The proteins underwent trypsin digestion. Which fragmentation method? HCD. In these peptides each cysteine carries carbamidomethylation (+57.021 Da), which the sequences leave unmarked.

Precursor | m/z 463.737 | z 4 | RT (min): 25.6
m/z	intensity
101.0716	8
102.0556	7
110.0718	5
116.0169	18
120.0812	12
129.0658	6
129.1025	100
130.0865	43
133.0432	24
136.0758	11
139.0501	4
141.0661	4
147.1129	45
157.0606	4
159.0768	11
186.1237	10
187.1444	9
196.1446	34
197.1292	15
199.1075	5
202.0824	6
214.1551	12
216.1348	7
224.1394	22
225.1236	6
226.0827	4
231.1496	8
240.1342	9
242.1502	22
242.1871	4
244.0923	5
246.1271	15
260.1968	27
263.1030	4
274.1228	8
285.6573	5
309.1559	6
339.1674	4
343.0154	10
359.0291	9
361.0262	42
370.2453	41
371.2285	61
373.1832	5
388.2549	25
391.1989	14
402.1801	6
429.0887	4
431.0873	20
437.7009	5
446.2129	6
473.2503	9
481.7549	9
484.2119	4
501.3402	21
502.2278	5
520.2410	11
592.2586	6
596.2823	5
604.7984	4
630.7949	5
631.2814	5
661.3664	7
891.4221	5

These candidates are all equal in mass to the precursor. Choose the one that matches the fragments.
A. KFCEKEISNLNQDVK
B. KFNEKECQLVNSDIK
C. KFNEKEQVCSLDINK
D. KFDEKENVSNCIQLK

Selected: D, KFDEKENVSNCIQLK.

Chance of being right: 0.99
Fragment assignments: immonium Q 101.07, immonium E 102.06, immonium F 120.08, y1-H2O+ 129.10, y1-NH3+ 130.09, immonium C(cam) 133.04, y1+ 147.11, y2-H2O+ 242.19, y2+ 260.20, y3-H2O+ 370.25, y3-NH3+ 371.23, b3-H2O+ 373.18, y3+ 388.25, b3+ 391.20, int(CIQ) 402.18, b7-NH3++ 437.70, b7++ 446.21, y4+ 501.34, b4-H2O+ 502.23, b4+ 520.24, b10++ 596.28, y5+ 661.37, b7+ 891.42